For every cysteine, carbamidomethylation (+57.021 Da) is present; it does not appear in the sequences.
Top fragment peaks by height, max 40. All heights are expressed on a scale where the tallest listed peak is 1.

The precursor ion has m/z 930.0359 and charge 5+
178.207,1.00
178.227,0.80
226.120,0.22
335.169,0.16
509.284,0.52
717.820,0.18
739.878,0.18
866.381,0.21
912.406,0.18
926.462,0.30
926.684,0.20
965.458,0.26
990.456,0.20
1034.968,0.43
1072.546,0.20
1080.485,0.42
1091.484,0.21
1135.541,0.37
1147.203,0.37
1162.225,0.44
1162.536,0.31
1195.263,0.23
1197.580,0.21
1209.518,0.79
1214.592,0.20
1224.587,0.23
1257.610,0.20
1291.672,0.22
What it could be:
- YGQHPPDAVDEPQMLTNEK(+114.04)LSIFDANESGFESYEALPQHK (uncertain, 60%)
Fragment matches:
509.284,y4
717.820,b13^2+
866.381,b8
965.458,b9
1034.968,y18^2+
1072.546,y9
1080.485,b10
1209.518,b11

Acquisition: The sample derives from Homo sapiens. Sample details: strain: HEK293T; material: cells; extract: K-ε-GG ubiquitin remnant peptide enrichment. Protease: trypsin. These are HCD spectra acquired on Orbitrap Fusion Lumos.